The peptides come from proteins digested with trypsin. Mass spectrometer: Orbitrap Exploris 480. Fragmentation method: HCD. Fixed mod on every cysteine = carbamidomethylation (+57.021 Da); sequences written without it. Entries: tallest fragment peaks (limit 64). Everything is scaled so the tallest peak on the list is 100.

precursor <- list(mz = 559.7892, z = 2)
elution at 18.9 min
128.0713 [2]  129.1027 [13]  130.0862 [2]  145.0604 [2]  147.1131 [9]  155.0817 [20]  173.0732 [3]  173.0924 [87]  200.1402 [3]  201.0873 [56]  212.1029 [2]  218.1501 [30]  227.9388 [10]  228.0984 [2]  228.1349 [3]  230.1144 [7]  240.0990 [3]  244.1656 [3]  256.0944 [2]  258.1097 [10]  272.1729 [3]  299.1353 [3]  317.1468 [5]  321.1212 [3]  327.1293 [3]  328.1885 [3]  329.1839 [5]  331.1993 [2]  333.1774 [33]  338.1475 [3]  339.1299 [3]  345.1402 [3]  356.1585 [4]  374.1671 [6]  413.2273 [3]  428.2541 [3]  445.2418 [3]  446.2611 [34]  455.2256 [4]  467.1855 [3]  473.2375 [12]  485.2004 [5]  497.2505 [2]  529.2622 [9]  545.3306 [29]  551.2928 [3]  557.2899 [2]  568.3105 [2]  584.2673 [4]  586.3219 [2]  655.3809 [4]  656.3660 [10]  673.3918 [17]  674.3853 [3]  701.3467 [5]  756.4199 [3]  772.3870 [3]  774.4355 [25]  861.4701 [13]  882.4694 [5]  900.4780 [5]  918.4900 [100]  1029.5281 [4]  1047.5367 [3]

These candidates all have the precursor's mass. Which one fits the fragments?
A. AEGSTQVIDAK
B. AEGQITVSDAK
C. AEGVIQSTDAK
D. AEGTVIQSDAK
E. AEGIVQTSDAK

A, peptide AEGSTQVIDAK.

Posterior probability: 0.99
Peaks accounted for: 129.1027 y1-H2O+, 130.0862 y1-NH3+, 145.0604 int(GS), 147.1131 y1+, 173.0924 a2+, 200.1402 y2-H2O+, 201.0873 b2+, 218.1501 y2+, 228.1349 int(QV), 230.1144 a3+, 240.0990 b3-H2O+, 258.1097 b3+, 317.1468 a4+, 327.1293 b4-H2O+, 328.1885 int(VID), 329.1839 int(TQV), 333.1774 y3+, 345.1402 b4+, 374.1671 int(GSTQ), 428.2541 y4-H2O+, 446.2611 y4+, 545.3306 y5+, 655.3809 y6-H2O+, 656.3660 y6-NH3+, 673.3918 y6+, 756.4199 y7-H2O+, 774.4355 y7+, 861.4701 y8+, 900.4780 y9-H2O+, 918.4900 y9+, 1029.5281 y10-H2O+, 1047.5367 y10+